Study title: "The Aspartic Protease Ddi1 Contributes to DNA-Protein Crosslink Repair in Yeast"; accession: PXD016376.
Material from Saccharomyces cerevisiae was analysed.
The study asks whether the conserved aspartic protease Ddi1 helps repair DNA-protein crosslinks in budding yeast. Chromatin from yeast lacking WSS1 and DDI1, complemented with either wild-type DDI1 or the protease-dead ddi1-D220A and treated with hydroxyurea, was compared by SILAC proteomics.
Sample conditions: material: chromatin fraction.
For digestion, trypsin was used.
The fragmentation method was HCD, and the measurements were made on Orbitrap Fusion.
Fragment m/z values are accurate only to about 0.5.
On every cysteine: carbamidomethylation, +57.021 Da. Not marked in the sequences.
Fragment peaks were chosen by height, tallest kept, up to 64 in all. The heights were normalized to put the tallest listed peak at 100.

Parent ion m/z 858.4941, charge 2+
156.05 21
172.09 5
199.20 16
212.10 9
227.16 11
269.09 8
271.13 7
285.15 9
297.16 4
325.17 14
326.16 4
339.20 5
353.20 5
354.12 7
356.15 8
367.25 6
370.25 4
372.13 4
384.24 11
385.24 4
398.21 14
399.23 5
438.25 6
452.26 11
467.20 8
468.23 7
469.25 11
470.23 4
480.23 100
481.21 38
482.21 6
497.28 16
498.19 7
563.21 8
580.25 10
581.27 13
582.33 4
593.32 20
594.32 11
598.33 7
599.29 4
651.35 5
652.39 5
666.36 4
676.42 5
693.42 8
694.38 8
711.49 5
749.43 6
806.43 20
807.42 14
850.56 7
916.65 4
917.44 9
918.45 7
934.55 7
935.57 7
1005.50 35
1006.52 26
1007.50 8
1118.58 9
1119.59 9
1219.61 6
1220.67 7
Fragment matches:
y1 +H 156.05
y2 +I 269.09
y4 +PN 480.23
y5 +L 593.32
y7 +GV 749.43
y8 +G 806.43
y9 +Q 934.55
y10 +A 1005.50
y11 +I 1118.58
b2 +LL 227.16
b4 +GN 398.21
b5 +V 497.28
b6 +T 598.33
b7 +I 711.49
y9-NH3 917.44
b6-H2O 580.25
b6-NH3 581.27
b7-H2O 693.42
a2 199.20
a4 370.25
a5 469.25
b4 M+1 399.23
y4 M+1 481.21
b5 M+1 498.19
b6-NH3 M+1 582.33
y9-NH3 M+1 918.45
Proposed peptides:
1. LLGNVTIAQGGVLPNIH [99%]
Elemental formula: C77H130N22O22 | Precursor mass error: +0.4 ppm | Explained intensity: 59% | Cleavages seen: 12 of 16